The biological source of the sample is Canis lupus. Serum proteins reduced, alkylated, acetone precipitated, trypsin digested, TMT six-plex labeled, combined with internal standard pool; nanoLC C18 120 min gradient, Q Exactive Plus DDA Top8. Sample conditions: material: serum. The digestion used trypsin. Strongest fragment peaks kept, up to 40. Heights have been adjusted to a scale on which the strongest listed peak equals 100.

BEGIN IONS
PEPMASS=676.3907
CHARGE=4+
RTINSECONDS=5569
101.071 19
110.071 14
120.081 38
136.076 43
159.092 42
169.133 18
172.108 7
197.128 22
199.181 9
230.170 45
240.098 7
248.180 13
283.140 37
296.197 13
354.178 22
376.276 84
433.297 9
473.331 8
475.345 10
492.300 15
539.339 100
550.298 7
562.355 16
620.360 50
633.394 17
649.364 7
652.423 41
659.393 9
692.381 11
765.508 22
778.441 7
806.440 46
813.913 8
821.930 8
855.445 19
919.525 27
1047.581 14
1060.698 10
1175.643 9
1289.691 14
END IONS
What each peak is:
y1: 376.276
y2: 539.339
y3: 652.423
y4: 765.508
y7: 1060.698
b2: 492.300
b3: 620.360
b4: 806.440
b5: 919.525
b6: 1047.581
b7: 1175.643
b8: 1289.691
a4: 778.441
PV-CO internal: 169.133
PV internal: 197.128
PGQ internal: 283.140
PVV internal: 296.197
PGQA internal: 354.178
PGQAPV internal: 550.298
immonium Q: 101.071
immonium Y: 136.076
immonium W: 159.092
tag ion: 230.170
Sequences that fit:
1. [TMT6plex]-YVQWIQQNPGQAPVVIIYK[TMT6plex] | 0.99
Chemical formula: C123[13C]8H202N28[15N]2O31; Precursor error: -0.9 ppm; Share of listed intensity explained: 77%; Bond coverage: 12 of 18; Measured neutral mass: 2701.534 Da; Order taken from the database: Y1-V2, P9-A12, P13-V15